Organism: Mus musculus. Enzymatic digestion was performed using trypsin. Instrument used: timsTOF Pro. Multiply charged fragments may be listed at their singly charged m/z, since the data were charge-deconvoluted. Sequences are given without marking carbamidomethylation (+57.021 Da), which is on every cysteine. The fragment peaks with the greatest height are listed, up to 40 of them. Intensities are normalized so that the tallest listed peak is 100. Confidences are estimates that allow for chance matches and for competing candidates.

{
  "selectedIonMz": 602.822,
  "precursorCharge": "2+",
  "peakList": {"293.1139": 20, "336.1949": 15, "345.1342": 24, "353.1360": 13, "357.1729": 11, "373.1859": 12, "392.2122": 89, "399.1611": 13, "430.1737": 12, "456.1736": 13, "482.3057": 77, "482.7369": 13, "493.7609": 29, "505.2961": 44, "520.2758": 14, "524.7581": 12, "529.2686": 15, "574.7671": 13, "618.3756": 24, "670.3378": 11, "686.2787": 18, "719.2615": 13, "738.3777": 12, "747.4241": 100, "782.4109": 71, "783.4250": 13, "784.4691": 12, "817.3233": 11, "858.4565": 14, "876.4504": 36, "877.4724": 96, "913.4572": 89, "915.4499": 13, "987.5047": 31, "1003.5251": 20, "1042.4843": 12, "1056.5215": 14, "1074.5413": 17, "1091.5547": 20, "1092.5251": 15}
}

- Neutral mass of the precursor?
  First m/z − 1.00728, then × 2: 1203.629 Da.

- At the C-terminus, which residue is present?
  K, that is, lysine.

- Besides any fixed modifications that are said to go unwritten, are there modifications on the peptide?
  Modifications to report: none.

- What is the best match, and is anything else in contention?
  LSQEEILGSTK
Confidence: secure, 99%
Competing matches: -

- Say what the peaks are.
  392.21 [y4] | 493.76 [y9-H2O++] | 505.30 [y5] | 618.38 [y6] | 747.42 [y7] | 858.46 [y8-H2O] | 876.45 [y8] | 987.50 [y9-NH3] | 1074.54 [y10-NH3] | 1091.55 [y10]

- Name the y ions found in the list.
  y4, y5, y6, y7, y8 and y10.